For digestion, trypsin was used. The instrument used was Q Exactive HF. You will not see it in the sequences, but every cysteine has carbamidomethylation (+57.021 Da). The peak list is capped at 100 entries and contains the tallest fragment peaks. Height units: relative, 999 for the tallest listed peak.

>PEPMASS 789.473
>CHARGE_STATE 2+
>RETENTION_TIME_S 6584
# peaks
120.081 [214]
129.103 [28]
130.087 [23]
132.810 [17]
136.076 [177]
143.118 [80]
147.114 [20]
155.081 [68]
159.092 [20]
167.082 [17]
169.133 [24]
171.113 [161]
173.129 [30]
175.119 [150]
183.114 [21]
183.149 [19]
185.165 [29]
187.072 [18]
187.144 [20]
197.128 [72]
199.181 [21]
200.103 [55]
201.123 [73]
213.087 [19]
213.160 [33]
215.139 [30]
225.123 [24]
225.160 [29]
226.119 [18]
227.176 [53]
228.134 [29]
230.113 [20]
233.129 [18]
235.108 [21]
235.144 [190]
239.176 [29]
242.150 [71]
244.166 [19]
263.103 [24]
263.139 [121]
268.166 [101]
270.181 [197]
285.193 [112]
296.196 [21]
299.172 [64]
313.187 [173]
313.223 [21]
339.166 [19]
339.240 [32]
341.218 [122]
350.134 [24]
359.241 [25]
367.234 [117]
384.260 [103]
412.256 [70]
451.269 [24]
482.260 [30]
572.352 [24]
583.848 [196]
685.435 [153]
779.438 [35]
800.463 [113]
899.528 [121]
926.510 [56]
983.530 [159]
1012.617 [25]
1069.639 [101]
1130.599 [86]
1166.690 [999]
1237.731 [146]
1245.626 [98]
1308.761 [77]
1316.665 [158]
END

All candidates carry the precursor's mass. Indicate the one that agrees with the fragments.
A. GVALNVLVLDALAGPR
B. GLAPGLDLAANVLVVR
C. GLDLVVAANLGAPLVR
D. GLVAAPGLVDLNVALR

Select D (GLVAAPGLVDLNVALR).

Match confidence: very strong, 99%
Peak identities: a2+ = 143.118; internal-PG = 155.081; b2+ = 171.113; y1+ = 175.119; internal-LV-CO = 185.165; internal-LV = 213.160; internal-APG = 226.119; internal-LN = 228.134; internal-VAA = 242.150; internal-PGL = 268.166; b3+ = 270.181; a4+ = 313.223; b4+ = 341.218; y3+ = 359.241; internal-PGLV = 367.234; a5+ = 384.260; b5+ = 412.256; internal-PGLVD = 482.260; y5+ = 572.352; y11++ = 583.848; y6+ = 685.435; y7+ = 800.463; y8+ = 899.528; y9+ = 1012.617; y10+ = 1069.639; y11+ = 1166.690; y12+ = 1237.731; y13+ = 1308.761